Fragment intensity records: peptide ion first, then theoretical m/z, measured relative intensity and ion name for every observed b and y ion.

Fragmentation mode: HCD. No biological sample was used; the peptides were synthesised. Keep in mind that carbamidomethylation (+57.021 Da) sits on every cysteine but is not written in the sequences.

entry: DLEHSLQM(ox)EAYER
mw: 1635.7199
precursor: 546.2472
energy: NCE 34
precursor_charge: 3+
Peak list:
(175.1190) 420 [y1]
(229.1183) 170 [b2]
(234.1161) 20 [y3²⁺]
(304.1616) 200 [y2]
(348.1716) 20 [b6²⁺]
(358.1609) 20 [b3]
(407.6736) 20 [y6²⁺]
(412.2009) 120 [b7²⁺]
(467.2249) 1000 [y3]
(485.7186) 90 [b8²⁺]
(495.2198) 210 [b4]
(538.2620) 950 [y4]
(582.2518) 360 [b5]
(667.3046) 740 [y5]
(695.3359) 260 [b6]
(814.3400) 210 [y6]
(823.3945) 370 [b7]
(970.4299) 60 [b8]
(1142.5146) 20 [y9]
END

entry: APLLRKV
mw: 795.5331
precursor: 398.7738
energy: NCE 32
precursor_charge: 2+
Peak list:
(118.0863) 20 [y1]
(169.0972) 140 [b2]
(246.1812) 30 [y2]
(282.1812) 20 [b3]
(314.7289) 40 [y5²⁺]
(363.2552) 900 [y6²⁺]
(402.2823) 90 [y3]
(515.3664) 650 [y4]
(628.4504) 1000 [y5]
(725.5032) 240 [y6]
END

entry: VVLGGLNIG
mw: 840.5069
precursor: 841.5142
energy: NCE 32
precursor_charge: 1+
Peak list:
(189.1234) 59 [y2]
(199.1441) 750 [b2]
(303.1663) 162 [y3]
(312.2282) 206 [b3]
(369.2496) 147 [b4]
(416.2504) 44 [y4]
(426.2711) 1000 [b5]
(530.2933) 74 [y6]
(539.3552) 588 [b6]
(643.3774) 221 [y7]
(653.3981) 882 [b7]
(766.4822) 515 [b8]
END

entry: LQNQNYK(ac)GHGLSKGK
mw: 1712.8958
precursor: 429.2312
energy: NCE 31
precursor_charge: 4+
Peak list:
(147.1128) 110 [y1]
(204.1343) 380 [y2]
(242.1499) 660 [b2]
(332.2292) 120 [y3]
(356.1928) 280 [b3]
(363.7165) 290 [y7²⁺]
(372.8769) 110 [y10³⁺]
(392.2272) 810 [y8²⁺]
(419.2613) 220 [y4]
(477.2800) 1000 [y9²⁺]
(484.2514) 210 [b4]
(532.3453) 40 [y5]
(558.8116) 470 [y10²⁺]
(589.3668) 540 [y6]
(598.2944) 170 [b5]
(615.8331) 100 [y11²⁺]
(726.4257) 120 [y7]
(761.3577) 40 [b6]
(783.4471) 320 [y8]
(953.5527) 30 [y9]
END

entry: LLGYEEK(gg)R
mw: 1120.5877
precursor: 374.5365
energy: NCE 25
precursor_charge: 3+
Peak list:
(175.1190) 100 [y1]
(227.1754) 230 [b2]
(284.1969) 40 [b3]
(338.1747) 50 [y4²⁺]
(417.2568) 210 [y2]
(419.7063) 550 [y5²⁺]
(448.2170) 300 [y6²⁺]
(504.7591) 210 [y7²⁺]
(546.2994) 440 [y3]
(675.3420) 1000 [y4]
(838.4053) 200 [y5]
(895.4268) 260 [y6]
END

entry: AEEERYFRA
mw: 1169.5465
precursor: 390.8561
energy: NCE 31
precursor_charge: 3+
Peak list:
(201.0870) 120 [b2]
(246.1561) 80 [y2]
(356.6981) 230 [y5²⁺]
(393.2245) 200 [y3]
(421.2194) 560 [y6²⁺]
(485.7407) 960 [y7²⁺]
(541.2567) 340 [b8²⁺]
(550.2620) 1000 [y8²⁺]
(556.2878) 370 [y4]
END

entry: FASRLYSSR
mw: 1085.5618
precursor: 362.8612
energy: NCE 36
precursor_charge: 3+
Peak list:
(175.1190) 760 [y1]
(219.1128) 50 [b2]
(262.1510) 150 [y2]
(313.1689) 20 [y5²⁺]
(349.1830) 450 [y3]
(391.2194) 80 [y6²⁺]
(434.7354) 500 [y7²⁺]
(462.2459) 100 [b4]
(470.2540) 1000 [y8²⁺]
(512.2463) 840 [y4]
(625.3304) 930 [y5]
(738.3933) 40 [b6]
END

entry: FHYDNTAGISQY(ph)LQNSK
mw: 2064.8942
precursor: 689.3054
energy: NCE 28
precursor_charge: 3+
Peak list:
(147.1128) 90 [y1]
(234.1448) 120 [y2]
(285.1346) 160 [b2]
(348.1878) 210 [y3]
(389.6614) 30 [b6²⁺]
(425.1799) 20 [b7²⁺]
(448.1979) 70 [b3]
(453.6907) 60 [b8²⁺]
(476.2463) 160 [y4]
(480.7130) 100 [y7²⁺]
(524.2289) 430 [y8²⁺]
(553.7487) 20 [b10²⁺]
(563.2249) 30 [b4]
(589.3304) 310 [y5]
(677.2678) 90 [b5]
(739.2928) 20 [b12²⁺]
(778.3155) 170 [b6]
(832.3600) 690 [y6]
(849.3526) 190 [b7]
(906.3741) 1000 [b8]
(960.4186) 170 [y7]
(1019.4581) 340 [b9]
(1047.4507) 770 [y8]
(1106.4901) 30 [b10]
(1160.5348) 60 [y9]
(1217.5562) 110 [y10]
END

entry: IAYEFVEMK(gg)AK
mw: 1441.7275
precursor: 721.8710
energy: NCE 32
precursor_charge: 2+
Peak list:
(147.1128) 120 [y1]
(185.1284) 400 [b2]
(218.1499) 120 [y2]
(348.1918) 210 [b3]
(460.2878) 320 [y3]
(477.2344) 90 [b4]
(591.3283) 430 [y4]
(629.8105) 60 [y9²⁺]
(720.3709) 760 [y5]
(819.4393) 710 [y6]
(966.5077) 1000 [y7]
(1095.5503) 550 [y8]
(1258.6136) 330 [y9]
(1329.6508) 180 [y10]
END

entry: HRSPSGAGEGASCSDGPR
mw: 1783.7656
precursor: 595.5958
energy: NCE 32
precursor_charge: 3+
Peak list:
(175.1190) 30 [y1]
(272.1717) 30 [y2]
(283.1457) 40 [b5²⁺]
(294.1673) 120 [b2]
(311.6564) 160 [b6²⁺]
(329.1932) 710 [y3]
(346.1451) 120 [y6²⁺]
(347.1750) 340 [b7²⁺]
(375.6857) 510 [b8²⁺]
(381.1993) 40 [b3]
(389.6610) 190 [y7²⁺]
(425.1796) 30 [y8²⁺]
(440.2070) 690 [b9²⁺]
(444.2201) 100 [y4]
(453.6903) 30 [y9²⁺]
(468.7177) 920 [b10²⁺]
(504.2363) 400 [b11²⁺]
(518.2116) 10 [y10²⁺]
(531.2521) 460 [y5]
(546.7224) 30 [y11²⁺]
(547.7523) 120 [b12²⁺]
(565.2841) 40 [b5]
(622.3056) 200 [b6]
(627.7676) 30 [b13²⁺]
(691.2828) 410 [y6]
(693.3427) 310 [b7]
(702.7941) 30 [y15²⁺]
(728.7971) 70 [b15²⁺]
(746.3101) 20 [y16²⁺]
(750.3641) 320 [b8]
(757.3079) 10 [b16²⁺]
(778.3148) 1000 [y7]
(824.3606) 60 [y17²⁺]
(849.3519) 280 [y8]
(879.4067) 260 [b9]
(906.3734) 830 [y9]
(936.4282) 150 [b10]
(1007.4653) 100 [b11]
(1035.4160) 120 [y10]
(1092.4375) 180 [y11]
(1220.4961) 20 [y13]
END

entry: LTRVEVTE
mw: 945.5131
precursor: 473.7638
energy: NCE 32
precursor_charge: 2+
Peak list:
(148.0604) 640 [y1]
(249.1081) 450 [y2]
(300.1792) 40 [b5²⁺]
(371.2401) 90 [b3]
(400.2372) 80 [b7²⁺]
(599.3511) 1000 [b5]
(698.4196) 650 [b6]
(732.3887) 60 [y6]
(799.4672) 190 [b7]
(833.4363) 70 [y7]
END

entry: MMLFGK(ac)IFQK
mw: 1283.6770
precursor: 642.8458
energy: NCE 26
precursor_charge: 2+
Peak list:
(147.1128) 90 [y1]
(263.0883) 870 [b2]
(275.1714) 90 [y2]
(376.1723) 420 [b3]
(422.2398) 260 [y3]
(455.2633) 60 [y7²⁺]
(511.8053) 230 [y8²⁺]
(523.2407) 50 [b4]
(535.3239) 100 [y4]
(577.3256) 60 [y9²⁺]
(705.4294) 60 [y5]
(750.3677) 80 [b6]
(762.4509) 740 [y6]
(863.4518) 40 [b7]
(909.5193) 1000 [y7]
(1010.5202) 10 [b8]
(1022.6033) 840 [y8]
(1153.6438) 130 [y9]
END

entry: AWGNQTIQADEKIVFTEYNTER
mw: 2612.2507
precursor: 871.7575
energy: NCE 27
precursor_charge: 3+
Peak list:
(175.1190) 87 [y1]
(258.1237) 370 [b2]
(429.1881) 65 [b4]
(519.2521) 65 [y4]
(557.2466) 87 [b5]
(658.2944) 43 [b6]
(682.3155) 217 [y5]
(700.3644) 87 [y11²⁺]
(728.3650) 65 [b13²⁺]
(764.8857) 65 [y12²⁺]
(771.3784) 109 [b7]
(811.3581) 217 [y6]
(822.3992) 65 [y13²⁺]
(857.9178) 109 [y14²⁺]
(912.4058) 348 [y7]
(921.9471) 239 [y15²⁺]
(978.4891) 261 [y16²⁺]
(1029.0129) 326 [y17²⁺]
(1059.4741) 826 [y8]
(1093.0422) 109 [y18²⁺]
(1150.0637) 109 [y19²⁺]
(1158.5426) 543 [y9]
(1178.5745) 1000 [y20²⁺]
(1271.6266) 283 [y10]
(1399.7216) 87 [y11]
(1528.7642) 65 [y12]
END

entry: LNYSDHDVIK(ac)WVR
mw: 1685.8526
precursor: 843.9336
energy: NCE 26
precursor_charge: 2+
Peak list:
(175.1190) 300 [y1]
(228.1343) 400 [b2]
(274.1874) 80 [y2]
(391.1976) 200 [b3]
(460.2667) 270 [y3]
(547.8089) 300 [y8²⁺]
(593.2566) 70 [b5]
(605.3224) 170 [y9²⁺]
(630.3722) 300 [y4]
(648.8384) 440 [y10²⁺]
(730.3701) 1000 [y11²⁺]
(743.4563) 360 [y5]
(787.3915) 780 [y12²⁺]
(842.5247) 320 [y6]
(845.3424) 310 [b7]
(944.4108) 240 [b8]
(957.5516) 650 [y7]
(1057.4949) 200 [b9]
(1094.6106) 480 [y8]
(1209.6375) 330 [y9]
(1227.6005) 230 [b10]
(1296.6696) 480 [y10]
(1413.6797) 140 [b11]
(1459.7328) 200 [y11]
(1512.7482) 160 [b12]
END